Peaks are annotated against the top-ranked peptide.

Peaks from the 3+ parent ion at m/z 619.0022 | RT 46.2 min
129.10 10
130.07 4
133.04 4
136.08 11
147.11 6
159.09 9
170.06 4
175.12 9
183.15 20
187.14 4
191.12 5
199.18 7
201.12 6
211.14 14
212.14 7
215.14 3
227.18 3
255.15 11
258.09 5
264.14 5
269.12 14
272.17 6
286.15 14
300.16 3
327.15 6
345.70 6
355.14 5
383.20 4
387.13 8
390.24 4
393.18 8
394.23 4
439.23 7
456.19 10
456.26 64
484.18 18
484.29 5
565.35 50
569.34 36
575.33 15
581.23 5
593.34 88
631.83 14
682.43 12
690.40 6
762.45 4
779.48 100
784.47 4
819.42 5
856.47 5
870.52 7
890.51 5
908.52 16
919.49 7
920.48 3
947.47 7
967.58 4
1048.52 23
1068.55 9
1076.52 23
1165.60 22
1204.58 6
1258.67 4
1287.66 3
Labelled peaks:
175.12  y1 +R
272.17  y2 +P
456.26  y4 +PS
569.34  y5 +L
682.43  y6 +I
779.48  y7 +P
390.24  y7++
908.52  y8 +E
1068.55  y9 +C(+57.02)
1165.60  y10 +P
631.83  y11++ +P
286.15  b2 +ER
383.20  b3 +P
593.34  b5 +PL
690.40  b6 +P
345.70  b6++
394.23  b7++ +P
947.47  b8 +C(+57.02)
1076.52  b9 +E
255.15  y2-NH3
439.23  y4-NH3
762.45  y7-NH3
890.51  y8-H2O
269.12  b2-NH3
575.33  b5-H2O
565.35  a5
919.49  a8
1048.52  a9
183.15  PL-CO internal
199.18  IL-CO internal
211.14  PL internal
227.18  IL internal
258.09  PC(+57.02) internal
355.14  PPC(+57.02) internal
387.13  PC(+57.02)E internal
484.18  PPC(+57.02)E internal
133.04  C(cam) immonium
Plausible peptides:
  ERPPLPPC(+57.02)EPILPSPR (secure)
Mods: carbamidomethylation on C8
Formula: C83H135N23O23S
Calculated monoisotopic mass: 1853.9822 Da
Error: +1.4 ppm
Explained intensity: 82%
Bonds covered: 12 of 15
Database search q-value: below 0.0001
Source protein: Cylicin 1 (CYLC1, A0AC11C7W4)
Residues: 661-676
Measured neutral mass: 1853.985 Da
Residues whose order the peaks leave open: E1-R2, P4-L5, P13-S14

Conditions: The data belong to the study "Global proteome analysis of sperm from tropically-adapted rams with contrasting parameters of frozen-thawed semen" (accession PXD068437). Source species: Ovis aries. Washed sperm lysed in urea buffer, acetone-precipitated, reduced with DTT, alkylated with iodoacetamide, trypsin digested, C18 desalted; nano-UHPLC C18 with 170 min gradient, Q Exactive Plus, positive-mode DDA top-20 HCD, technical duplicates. The sample: strain: hair sheep. The digest was prepared with trypsin. Spectra were acquired on Q Exactive Plus.